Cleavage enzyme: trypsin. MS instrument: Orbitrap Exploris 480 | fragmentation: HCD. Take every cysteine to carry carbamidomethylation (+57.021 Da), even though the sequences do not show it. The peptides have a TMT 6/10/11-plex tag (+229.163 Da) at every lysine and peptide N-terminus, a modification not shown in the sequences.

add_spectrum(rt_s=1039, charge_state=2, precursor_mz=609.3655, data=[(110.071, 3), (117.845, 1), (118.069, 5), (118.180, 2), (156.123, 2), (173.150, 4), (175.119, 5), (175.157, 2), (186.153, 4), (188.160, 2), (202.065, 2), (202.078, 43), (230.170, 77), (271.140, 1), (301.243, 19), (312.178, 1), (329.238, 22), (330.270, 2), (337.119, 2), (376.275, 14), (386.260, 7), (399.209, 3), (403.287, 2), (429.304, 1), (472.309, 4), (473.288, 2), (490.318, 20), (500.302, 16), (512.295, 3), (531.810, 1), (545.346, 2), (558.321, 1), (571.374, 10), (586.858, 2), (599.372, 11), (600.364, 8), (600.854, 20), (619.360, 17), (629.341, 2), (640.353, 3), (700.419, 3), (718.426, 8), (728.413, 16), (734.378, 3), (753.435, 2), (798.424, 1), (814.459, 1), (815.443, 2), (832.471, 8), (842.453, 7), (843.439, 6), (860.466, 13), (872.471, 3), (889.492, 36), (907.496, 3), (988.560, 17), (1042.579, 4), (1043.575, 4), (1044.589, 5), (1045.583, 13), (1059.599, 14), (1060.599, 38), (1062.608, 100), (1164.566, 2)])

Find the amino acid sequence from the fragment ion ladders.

From precursor m/z 609.3655 and charge 2+, the neutral mass comes to 1216.716 Da.

Beginning at water plus a proton (19.018), read the y ions from the C-terminus:
y1 376.275: +357.257 = K(+229.16)
y2 490.318: +114.043 = N
y3 619.360: +129.042 = E
y4 718.426: +99.066 = V
y5 832.471: +114.045 = N
y6 889.492: +57.021 = G
Gap between the last y ion and the whole peptide (MH+): 328.23 = V with the terminal +229.16

b series, reading in from the N-terminus, initial value a proton (1.007):
b1 329.238: +328.231 = V with the terminal +229.16
b2 386.260: +57.022 = G
b3 500.302: +114.042 = N
b4 599.372: +99.070 = V
b5 728.413: +129.041 = E
b6 842.453: +114.040 = N
Taking water and the last b ion from MH+ leaves 357.26 = K(+229.16)

Calculated mass 1216.718 Da; matched peptide VGNVENK.

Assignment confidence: 99%
Fragment assignments: 230.17: tag ion | 271.14: int. GNV | 301.24: a1 | 329.24: b1 | 376.28: y1 | 386.26: b2 | 472.31: a3 | 473.29: y2-NH3 | 490.32: y2 | 500.30: b3 | 571.37: a4 | 599.37: b4 | 600.36: precursor-H2O^2+ | 600.85: precursor-NH3^2+ | 619.36: y3 | 700.42: y4-H2O | 718.43: y4 | 728.41: b5 | 814.46: y5-H2O | 815.44: y5-NH3 | 832.47: y5 | 842.45: b6 | 872.47: y6-NH3 | 889.49: y6